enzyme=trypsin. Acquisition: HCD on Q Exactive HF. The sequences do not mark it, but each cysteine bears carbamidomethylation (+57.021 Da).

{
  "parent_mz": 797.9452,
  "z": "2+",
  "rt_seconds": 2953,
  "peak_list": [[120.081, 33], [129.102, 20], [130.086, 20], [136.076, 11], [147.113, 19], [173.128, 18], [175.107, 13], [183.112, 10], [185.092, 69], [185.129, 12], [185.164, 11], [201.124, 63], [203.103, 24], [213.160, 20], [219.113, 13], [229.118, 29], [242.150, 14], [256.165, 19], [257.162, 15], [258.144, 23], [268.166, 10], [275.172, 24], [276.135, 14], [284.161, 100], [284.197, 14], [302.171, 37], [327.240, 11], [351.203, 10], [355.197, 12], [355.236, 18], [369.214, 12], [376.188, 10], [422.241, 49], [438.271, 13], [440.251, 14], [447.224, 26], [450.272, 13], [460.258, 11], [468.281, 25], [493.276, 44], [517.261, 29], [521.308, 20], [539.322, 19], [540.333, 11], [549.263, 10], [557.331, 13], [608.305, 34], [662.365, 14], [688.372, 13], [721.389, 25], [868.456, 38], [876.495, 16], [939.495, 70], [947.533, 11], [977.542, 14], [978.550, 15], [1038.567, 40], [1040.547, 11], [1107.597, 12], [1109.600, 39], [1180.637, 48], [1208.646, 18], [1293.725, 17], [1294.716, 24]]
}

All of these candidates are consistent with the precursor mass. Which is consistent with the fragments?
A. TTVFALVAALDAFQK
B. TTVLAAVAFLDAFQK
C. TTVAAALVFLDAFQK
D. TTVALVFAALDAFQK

Option: B; peptide: TTVLAAVAFLDAFQK.

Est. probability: 99%
Fragment matches: imm F (120.081), y1-H2O (129.102), y1-NH3 (130.086), y1 (147.113), internal-TV-CO (173.128), a2 (175.107), internal-TV-H2O (183.112), b2-H2O (185.092), internal-LA (185.129), internal-VL-CO (185.164), internal-TV (201.124), b2 (203.103), internal-VL (213.160), internal-AF (219.113), internal-LD (229.118), internal-AAV (242.150), internal-LAA (256.165), y2-H2O (257.162), y2-NH3 (258.144), y2 (275.172), internal-FQ (276.135), b3-H2O (284.161), internal-VLA (284.197), b3 (302.171), internal-VLAA (355.236), internal-FLD (376.188), y3 (422.241), internal-AFLD (447.224), b5-H2O (468.281), y4 (493.276), b6-H2O (539.322), b6 (557.331), y5 (608.305), y6 (721.389), y7 (868.456), y8 (939.495), y9 (1038.567), y10 (1109.600), y11 (1180.637), y12 (1293.725)